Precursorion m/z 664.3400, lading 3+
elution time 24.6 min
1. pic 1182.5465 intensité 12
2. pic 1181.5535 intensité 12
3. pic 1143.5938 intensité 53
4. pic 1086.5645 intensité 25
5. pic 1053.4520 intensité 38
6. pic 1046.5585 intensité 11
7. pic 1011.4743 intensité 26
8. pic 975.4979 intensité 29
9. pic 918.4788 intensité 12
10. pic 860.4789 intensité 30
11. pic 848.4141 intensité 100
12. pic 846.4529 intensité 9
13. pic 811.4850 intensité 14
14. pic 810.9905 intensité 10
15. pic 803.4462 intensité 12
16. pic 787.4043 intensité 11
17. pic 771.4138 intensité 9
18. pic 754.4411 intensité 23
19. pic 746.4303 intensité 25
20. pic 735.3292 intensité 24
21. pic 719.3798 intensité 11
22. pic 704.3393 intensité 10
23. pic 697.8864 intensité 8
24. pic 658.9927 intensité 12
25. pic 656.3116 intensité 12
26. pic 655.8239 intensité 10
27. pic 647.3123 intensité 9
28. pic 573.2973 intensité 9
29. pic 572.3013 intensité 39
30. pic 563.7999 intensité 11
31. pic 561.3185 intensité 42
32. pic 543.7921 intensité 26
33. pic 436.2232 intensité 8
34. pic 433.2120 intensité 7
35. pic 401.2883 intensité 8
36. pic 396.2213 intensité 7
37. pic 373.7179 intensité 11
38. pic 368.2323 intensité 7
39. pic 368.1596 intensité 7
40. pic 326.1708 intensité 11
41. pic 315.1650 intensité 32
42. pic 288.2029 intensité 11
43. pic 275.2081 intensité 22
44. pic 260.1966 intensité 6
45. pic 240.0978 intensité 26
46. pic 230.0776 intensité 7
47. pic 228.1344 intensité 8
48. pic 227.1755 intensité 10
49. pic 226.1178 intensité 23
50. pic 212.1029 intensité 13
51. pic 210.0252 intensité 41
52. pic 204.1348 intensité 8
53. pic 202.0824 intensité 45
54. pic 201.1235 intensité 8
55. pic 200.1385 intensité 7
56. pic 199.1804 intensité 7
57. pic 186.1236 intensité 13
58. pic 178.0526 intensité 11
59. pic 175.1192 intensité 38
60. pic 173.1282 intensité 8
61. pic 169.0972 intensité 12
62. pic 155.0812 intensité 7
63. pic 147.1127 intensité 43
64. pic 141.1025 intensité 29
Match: KGTVEGFEPADNK[Carbamidomethyl]C[Carbamidomethyl]LLR [very likely, 90%]
Calculated monoisotopic mass: 1989.9942 Da | Share of listed intensity explained: 37% | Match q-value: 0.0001 | Taxon: Homo sapiens | Precursor neutral mass: 1989.998 Da
Peaks accounted for:
b2-NH3+	169.0972
y1+	175.1192
b2+	186.1236
y2+	288.2029
b4-H2O+	368.2323
y5++	373.7179
y3+	401.2883
y4+	561.3185
b6+	572.3013
b7+	719.3798
y5+	746.4303
b8+	848.4141
y6+	860.4789
y7+	975.4979
y8+	1046.5585
y9+	1143.5938

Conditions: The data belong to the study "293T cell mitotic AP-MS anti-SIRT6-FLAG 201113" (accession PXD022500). The sample analysed here came from Homo sapiens. The proteins were cleaved with trypsin. Recorded with HCD fragmentation (instrument: Q Exactive HF).